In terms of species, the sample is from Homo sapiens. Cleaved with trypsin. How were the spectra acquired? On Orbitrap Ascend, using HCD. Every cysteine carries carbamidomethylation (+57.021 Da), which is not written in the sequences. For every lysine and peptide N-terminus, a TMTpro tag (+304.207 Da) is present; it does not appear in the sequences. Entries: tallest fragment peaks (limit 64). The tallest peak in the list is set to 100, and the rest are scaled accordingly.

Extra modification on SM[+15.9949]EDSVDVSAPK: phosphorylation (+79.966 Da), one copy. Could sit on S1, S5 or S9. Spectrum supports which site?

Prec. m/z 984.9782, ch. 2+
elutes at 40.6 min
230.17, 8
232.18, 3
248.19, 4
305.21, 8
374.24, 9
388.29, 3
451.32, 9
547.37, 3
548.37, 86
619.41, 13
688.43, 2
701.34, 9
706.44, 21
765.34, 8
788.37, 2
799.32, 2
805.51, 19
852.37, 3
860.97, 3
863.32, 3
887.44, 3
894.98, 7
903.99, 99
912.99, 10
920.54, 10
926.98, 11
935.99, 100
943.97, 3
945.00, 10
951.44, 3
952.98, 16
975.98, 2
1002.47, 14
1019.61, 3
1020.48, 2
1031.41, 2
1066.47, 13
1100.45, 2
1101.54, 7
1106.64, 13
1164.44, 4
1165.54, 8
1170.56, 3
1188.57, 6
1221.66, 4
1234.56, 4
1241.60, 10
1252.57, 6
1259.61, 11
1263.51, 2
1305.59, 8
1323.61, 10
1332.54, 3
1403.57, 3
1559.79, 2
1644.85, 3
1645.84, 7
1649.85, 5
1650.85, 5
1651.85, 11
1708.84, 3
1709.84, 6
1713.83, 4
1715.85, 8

So it is S1: S[+79.9663]M[+15.9949]EDSVDVSAPK. b4+ at 863.32, y8+ at 1106.64 and y9+ at 1221.66: consistent with S1, not with S5. With the modification on S1 there is a fit to y4+ at 706.44, y5+ at 805.51 and y8+ at 1106.64; with it on S9 there is not.

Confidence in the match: very high
Peak labels:
y1+	451.32
y2+	548.37
y3+	619.41
y4+	706.44
y5+	805.51
y6+	920.54
y7+	1019.61
y8+	1106.64
y9+	1221.66
b4+	863.32
b7+	1164.44
b8+	1263.51
y4-H2O+	688.43
b4-H3PO4+	765.34
b4-CH4SO+	799.32
b5-H3PO4+	852.37
b6-H3PO4+	951.44
b6-H2O+	1031.41
b7-H3PO4+	1066.47
b7-CH4SO+	1100.45
b8-H3PO4+	1165.54
b9-H3PO4+	1252.57
b9-H2O+	1332.54
b10-H3PO4+	1323.61
b10-H2O+	1403.57
precursor-H3PO4++	935.99
precursor-CH4SO++	952.98
precursor-H2O++	975.98
intact tag	305.21